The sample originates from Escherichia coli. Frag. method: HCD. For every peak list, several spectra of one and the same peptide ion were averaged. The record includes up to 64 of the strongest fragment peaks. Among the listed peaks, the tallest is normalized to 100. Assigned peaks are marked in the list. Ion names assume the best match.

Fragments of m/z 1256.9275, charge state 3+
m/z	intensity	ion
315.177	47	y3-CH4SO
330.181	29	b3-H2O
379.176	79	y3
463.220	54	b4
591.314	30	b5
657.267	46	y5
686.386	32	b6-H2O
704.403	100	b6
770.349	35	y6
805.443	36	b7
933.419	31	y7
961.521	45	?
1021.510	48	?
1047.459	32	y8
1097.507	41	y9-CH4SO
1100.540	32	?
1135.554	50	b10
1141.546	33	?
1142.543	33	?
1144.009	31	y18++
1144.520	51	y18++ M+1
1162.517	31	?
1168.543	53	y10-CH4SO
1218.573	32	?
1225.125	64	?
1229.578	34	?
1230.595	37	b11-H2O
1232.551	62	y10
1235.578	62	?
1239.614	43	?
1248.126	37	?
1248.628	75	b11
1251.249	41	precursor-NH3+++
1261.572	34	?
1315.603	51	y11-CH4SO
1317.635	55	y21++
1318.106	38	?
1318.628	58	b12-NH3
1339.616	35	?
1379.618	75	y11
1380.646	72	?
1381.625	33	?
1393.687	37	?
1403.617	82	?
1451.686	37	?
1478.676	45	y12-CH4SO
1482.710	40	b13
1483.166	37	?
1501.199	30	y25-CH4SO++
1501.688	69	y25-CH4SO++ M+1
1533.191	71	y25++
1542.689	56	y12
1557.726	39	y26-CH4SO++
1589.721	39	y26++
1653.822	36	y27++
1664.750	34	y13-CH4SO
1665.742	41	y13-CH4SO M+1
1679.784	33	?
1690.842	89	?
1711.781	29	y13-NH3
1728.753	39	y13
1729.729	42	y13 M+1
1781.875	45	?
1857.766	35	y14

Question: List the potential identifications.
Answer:
* FSIDKLTNTDLSFGPFKEWYFANNYIYDM[+15.9949]GR	0.99

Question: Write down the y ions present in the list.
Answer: y3, y5, y6, y7, y8, y10, y11, y12, y13, y14, y18, y21, y25, y26 and y27.

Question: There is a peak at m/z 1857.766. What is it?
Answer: The ion observed at m/z 1857.766 is y14. It represents the last 14 residues (EWYFANNYIYDMGR), charge 1+.

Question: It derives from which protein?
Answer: Nucleoside-specific channel-forming protein Tsx (tsx, P0A927), residues 106 to 136.

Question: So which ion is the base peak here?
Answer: mz=704.403; ion=b6; description=the first 6 residues (FSIDKL), charge 1+